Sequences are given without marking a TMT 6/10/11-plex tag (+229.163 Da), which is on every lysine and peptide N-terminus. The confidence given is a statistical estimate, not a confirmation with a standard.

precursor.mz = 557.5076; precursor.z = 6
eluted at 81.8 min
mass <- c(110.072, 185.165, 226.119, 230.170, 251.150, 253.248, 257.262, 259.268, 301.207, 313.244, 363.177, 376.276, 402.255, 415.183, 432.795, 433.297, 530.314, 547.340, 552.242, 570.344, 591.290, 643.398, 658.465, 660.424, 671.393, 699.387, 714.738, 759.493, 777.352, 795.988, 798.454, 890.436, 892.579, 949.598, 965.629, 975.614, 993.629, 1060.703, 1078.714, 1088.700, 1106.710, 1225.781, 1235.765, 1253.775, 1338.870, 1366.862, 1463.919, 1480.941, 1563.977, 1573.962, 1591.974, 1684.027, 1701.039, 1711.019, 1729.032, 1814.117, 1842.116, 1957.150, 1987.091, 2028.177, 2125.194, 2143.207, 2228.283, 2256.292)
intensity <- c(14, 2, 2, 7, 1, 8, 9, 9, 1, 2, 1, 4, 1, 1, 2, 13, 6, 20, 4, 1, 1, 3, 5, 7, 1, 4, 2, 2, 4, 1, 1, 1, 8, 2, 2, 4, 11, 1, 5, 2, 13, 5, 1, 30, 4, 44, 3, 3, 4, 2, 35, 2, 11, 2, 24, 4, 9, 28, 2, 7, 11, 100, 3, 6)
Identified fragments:
- y1 +K, 376.28
- y2 +G, 433.30
- y3 +N, 547.34
- y4 +L, 660.42
- y5 +V, 759.49
- b1 +A, 301.21
- b2 +K, 658.47
- b4 +PH, 892.58
- b5 +T, 993.63
- b6 +I, 1106.71
- b7 +F, 1253.78
- b8 +L, 1366.86
- b9 +P, 1463.92
- b10 +Q, 1591.97
- b11 +H, 1729.03
- b12 +I, 1842.12
- b13 +D, 1957.15
- b14 +A, 2028.18
- b15 +D, 2143.21
- b16 +L, 2256.29
- y3-17, 530.31
- y4-17, 643.40
- b5-18, 975.61
- b6-18, 1088.70
- b7-18, 1235.77
- b10-18, 1573.96
- b11-18, 1711.02
- b15-18, 2125.19
- a5, 965.63
- a6, 1078.71
- a7, 1225.78
- a8, 1338.87
- a10, 1563.98
- a11, 1701.04
- a12, 1814.12
- a16, 2228.28
- int(PQ), 226.12
- int(HI), 251.15
- int(PQH), 363.18
- int(IDAD), 415.18
- int(PQHID), 591.29
- imm. H, 110.07
- intact tag, 230.17
Proposed sequence: AKPHTIFLPQHIDADLILVVLNGK (confidence 99%)
Chemical formula: C148[13C]12H262N35[15N]3O38; Mass error: -0.9 ppm; Share of listed intensity explained: 88%; Cleavages seen: 20 of 23; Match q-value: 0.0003; Neutral mass: 3339.002 Da

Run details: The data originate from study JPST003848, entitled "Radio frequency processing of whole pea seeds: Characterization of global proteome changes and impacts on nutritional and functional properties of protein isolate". The biological material was derived from Lathyrus oleraceus subsp. oleraceus. Sample conditions: material: seed protein isolate. Digestion enzyme: trypsin. MS/MS acquired on Q Exactive.